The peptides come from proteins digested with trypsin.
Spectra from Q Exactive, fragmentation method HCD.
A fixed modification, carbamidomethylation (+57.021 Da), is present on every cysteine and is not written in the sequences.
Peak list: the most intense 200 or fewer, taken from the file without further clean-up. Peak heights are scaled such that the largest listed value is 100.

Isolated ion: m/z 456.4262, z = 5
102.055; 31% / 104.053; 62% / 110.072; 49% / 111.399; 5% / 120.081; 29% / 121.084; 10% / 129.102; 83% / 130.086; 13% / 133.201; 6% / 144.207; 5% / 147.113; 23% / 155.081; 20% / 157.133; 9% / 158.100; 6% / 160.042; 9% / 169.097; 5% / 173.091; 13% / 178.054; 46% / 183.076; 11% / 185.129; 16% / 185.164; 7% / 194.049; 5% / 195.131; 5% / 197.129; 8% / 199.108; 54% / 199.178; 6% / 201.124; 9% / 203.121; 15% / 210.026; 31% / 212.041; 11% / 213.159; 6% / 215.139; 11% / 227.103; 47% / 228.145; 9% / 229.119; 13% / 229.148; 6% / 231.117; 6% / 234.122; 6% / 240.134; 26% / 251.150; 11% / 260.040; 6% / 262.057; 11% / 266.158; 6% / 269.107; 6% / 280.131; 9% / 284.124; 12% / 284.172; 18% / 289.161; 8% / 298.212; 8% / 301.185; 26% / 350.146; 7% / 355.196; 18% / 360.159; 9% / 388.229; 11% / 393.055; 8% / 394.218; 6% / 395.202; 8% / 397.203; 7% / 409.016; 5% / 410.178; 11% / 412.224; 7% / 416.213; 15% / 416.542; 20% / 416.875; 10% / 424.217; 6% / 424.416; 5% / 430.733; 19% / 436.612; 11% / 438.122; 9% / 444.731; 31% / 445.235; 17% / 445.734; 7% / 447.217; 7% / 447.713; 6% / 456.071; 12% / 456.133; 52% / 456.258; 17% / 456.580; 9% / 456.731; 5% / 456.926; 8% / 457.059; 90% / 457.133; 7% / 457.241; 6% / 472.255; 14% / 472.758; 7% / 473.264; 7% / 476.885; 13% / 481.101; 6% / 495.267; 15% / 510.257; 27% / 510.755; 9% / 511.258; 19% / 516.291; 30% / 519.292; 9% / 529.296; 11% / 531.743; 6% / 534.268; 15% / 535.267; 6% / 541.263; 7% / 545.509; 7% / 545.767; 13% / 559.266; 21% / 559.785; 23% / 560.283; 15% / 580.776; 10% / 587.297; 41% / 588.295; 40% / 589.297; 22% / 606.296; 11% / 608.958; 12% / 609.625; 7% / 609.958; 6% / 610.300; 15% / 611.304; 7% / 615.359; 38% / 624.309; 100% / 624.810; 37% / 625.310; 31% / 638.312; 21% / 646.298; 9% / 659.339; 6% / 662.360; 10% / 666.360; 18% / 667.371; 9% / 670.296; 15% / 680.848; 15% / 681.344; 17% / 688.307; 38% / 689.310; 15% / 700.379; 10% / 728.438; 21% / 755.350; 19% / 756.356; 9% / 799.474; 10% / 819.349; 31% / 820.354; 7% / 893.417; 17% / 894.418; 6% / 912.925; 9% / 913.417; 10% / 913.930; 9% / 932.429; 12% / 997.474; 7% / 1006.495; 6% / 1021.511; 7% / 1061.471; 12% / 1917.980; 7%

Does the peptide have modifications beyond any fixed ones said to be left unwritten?
Yes. Reportable: oxidation on M16.

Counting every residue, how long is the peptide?
A total of 19 residues.

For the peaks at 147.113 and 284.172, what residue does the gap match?
Peak-to-peak difference 137.059; matches histidine (H), residue mass 137.059.

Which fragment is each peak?
y1: 147.113
y2: 284.172
y3: 412.224
y4: 559.266
y4 2+: 280.131
y5: 688.307
y6: 819.349
y6 2+: 410.178
y7: 932.429
y8: 1061.471
y9 2+: 580.776
y10 2+: 646.298
y11 3+: 476.885
y15 2+: 912.925
y15 3+: 608.958
y18 5+: 436.612
b2: 197.129
b10 2+: 559.785
y1-H2O: 129.102
y1-NH3: 130.086
y3-H2O: 394.218
y3-NH3: 395.202
y4-CH4SO: 495.267
y5-CH4SO: 624.309
y5-H2O: 670.296
y6-CH4SO: 755.350
y8-CH4SO: 997.474
int PAD: 284.124
int PEK: 355.196
int MVE: 360.159
int PADLH: 534.268
int PEKPAD: 638.312
imm(E): 102.055
imm(M): 104.053
imm(H): 110.072
int PADLH isotope: 535.267
b10 2+ isotope: 560.283
y5-CH4SO isotope: 625.310
y5 isotope: 689.310
y6-CH4SO isotope: 756.356
y6 isotope: 820.354

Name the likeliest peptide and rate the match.
VPEKPADLHMVEIMEM(+15.99)QHK - secure, 99%